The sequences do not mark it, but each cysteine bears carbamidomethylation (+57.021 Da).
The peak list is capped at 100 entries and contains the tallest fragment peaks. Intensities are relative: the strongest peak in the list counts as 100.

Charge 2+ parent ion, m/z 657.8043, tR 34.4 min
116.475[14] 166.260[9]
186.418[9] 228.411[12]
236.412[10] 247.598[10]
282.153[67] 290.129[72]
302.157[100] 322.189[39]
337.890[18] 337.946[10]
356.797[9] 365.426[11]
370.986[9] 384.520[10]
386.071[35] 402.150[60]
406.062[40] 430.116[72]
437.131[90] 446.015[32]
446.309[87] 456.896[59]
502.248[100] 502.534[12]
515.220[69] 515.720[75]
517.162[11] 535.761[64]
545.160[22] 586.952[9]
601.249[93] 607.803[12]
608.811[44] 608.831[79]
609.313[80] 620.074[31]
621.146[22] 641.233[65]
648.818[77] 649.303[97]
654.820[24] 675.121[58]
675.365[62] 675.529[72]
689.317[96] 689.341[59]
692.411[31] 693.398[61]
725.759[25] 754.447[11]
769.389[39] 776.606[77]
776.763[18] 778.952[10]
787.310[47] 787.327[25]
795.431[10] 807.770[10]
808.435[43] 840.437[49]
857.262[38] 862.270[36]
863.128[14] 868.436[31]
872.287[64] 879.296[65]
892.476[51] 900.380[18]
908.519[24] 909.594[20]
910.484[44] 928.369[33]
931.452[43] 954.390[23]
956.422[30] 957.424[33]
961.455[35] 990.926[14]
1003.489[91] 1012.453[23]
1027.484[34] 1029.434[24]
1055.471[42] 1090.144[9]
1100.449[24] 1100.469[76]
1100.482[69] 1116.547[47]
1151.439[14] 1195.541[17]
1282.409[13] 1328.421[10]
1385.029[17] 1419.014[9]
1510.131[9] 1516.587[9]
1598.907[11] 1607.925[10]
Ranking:
1) ITAEIFS[Phospho]PNDK | 0.90
PTMs: phosphorylation on S7 | Elemental formula: C55H88N13O22P | Theoretical neutral mass: 1313.5904 Da | Precursor mass error: +2.7 ppm | Share of listed intensity explained: 17% | Backbone bonds with an ion: 6 of 10 | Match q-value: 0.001 | Protein match: Oxysterol-binding protein-related protein 9 (OSBPL9, Q96SU4) | Organism: Homo sapiens | Observed mass: 1313.594 Da
Peaks accounted for: 689.32 is y6-H3PO4 | 601.25 is y10^2 | 1100.47 is y9 | 515.72 is y8^2+i | 515.22 is y8^2 | 675.37 is b6 | 787.31 is y6 | 608.81 is prec-H3PO4^2 | 931.45 is y8-H3PO4 | 1029.43 is y8 | 900.38 is y7

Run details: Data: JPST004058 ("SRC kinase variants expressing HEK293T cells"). The sample derives from Homo sapiens. Experimental condition: strain: HEK293T; material: cell lysate; extract: TiO2 phosphopeptide enrichment. Proteins were subjected to digestion with trypsin.